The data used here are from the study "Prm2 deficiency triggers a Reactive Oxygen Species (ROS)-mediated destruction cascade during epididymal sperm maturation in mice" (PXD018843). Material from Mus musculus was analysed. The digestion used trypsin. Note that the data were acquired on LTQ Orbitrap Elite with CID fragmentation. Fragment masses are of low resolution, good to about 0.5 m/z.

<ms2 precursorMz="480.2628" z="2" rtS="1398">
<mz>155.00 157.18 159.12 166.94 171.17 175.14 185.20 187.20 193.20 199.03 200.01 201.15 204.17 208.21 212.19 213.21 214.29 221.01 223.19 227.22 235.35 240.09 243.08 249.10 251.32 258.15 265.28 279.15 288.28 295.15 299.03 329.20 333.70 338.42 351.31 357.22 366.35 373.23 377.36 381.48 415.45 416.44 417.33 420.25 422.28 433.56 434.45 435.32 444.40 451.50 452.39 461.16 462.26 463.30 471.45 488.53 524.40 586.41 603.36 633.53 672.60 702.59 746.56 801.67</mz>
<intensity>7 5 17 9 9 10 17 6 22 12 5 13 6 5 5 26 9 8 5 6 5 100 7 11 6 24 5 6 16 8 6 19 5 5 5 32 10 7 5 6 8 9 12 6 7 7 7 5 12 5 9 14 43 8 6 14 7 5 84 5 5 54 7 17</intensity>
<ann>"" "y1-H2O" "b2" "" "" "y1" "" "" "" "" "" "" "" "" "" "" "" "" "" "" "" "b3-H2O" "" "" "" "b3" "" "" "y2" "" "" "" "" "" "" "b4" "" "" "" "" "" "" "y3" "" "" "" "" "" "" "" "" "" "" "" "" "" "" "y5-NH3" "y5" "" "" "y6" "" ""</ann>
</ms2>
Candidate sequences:
#1 ASVVN[+0.9840]AELR - 0.99
Monoisotopic mass: 958.5084 Da | Error: +2.8 ppm | Bond coverage: 6 of 8 | Species: Mus musculus | Measured neutral mass: 958.511 Da | Stretches of unproven order: A1-S2, N5-A6